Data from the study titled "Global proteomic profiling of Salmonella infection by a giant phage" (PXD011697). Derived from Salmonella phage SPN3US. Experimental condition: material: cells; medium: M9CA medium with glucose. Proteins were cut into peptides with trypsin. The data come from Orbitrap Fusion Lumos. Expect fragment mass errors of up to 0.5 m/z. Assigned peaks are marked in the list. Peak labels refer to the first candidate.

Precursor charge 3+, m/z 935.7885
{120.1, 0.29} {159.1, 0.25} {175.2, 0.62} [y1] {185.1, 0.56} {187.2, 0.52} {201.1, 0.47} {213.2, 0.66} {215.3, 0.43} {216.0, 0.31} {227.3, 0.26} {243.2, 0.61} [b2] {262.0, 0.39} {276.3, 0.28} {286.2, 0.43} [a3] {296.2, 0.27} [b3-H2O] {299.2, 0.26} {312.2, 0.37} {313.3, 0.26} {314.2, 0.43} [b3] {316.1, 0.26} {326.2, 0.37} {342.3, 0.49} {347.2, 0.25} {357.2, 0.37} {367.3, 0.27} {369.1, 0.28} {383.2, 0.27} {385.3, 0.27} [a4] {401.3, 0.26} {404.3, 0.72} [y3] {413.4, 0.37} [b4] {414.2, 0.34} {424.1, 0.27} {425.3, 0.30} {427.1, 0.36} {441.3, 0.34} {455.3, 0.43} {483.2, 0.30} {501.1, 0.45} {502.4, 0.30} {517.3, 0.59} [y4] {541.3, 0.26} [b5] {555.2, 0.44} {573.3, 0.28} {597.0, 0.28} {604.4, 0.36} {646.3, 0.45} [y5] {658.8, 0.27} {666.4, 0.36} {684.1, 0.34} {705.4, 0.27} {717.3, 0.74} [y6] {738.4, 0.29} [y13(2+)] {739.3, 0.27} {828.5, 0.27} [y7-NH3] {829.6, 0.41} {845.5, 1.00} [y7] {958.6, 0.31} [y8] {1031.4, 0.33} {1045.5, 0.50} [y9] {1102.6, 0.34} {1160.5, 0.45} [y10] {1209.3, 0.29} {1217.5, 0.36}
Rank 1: ELAVQSANSTNSQSDLDSIQAEITQR 0.99
PTMs: none; Monoisotopic mass: 2804.3424 Da; Precursor error: +0.4 ppm; Share of listed intensity explained: 35%; Bonds covered: 14 of 25; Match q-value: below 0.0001; Precursor neutral mass: 2804.344 Da; Stretches of unproven order: E1-L2, S6-Q13, S14-L16, T24-Q25